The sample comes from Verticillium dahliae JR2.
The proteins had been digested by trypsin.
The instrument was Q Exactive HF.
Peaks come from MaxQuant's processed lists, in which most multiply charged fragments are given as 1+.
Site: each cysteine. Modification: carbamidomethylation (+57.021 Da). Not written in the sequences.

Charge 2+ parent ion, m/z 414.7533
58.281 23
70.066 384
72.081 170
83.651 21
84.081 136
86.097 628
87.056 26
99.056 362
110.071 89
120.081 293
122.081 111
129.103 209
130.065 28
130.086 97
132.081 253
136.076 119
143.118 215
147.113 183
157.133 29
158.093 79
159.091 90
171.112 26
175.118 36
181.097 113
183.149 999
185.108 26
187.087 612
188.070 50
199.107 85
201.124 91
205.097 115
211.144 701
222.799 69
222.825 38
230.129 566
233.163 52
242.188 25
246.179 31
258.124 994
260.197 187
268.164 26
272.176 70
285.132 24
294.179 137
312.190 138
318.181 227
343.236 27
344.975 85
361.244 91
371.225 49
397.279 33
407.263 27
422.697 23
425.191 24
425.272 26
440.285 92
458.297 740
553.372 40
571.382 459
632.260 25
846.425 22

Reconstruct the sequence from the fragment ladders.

For the precursor at m/z 414.7533 in charge state 2+, the neutral mass is 827.492 Da.

y series, read from the C-terminus, starting from water plus a proton (19.018):
y1 147.113: +128.095 = K
y2 260.197: +113.084 = L/I
y3 361.244: +101.047 = T
y4 458.297: +97.053 = P
y5 571.382: +113.085 = L/I
Difference between MH+ and the last y ion: 257.12 = tentatively A + W, or E + Q, order unknown

From these steps alone: [gap 257.12]LPTLK. L is written for L/I.

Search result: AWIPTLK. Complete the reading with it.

The gap of 257.12 is AW, calculated 257.116.
Its calculated mass is 827.491 Da, and the precursor gives 827.492.

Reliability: secure, 99%
Ions assigned: 70.066 imm P, 84.081 imm K-NH3, 86.097 imm L/I, 129.103 y1-H2O, 130.086 y1-NH3, 147.113 y1, 159.091 imm W, 171.112 PT-CO internal, 181.097 PT-H2O internal, 183.149 IP-CO internal, 199.107 PT internal, 211.144 IP internal, 230.129 a2, 242.188 y2-H2O, 258.124 b2, 260.197 y2, 294.179 IPT-H2O internal, 312.190 IPT internal, 343.236 y3-H2O, 361.244 y3, 440.285 y4-H2O, 458.297 y4, 553.372 y5-H2O, 571.382 y5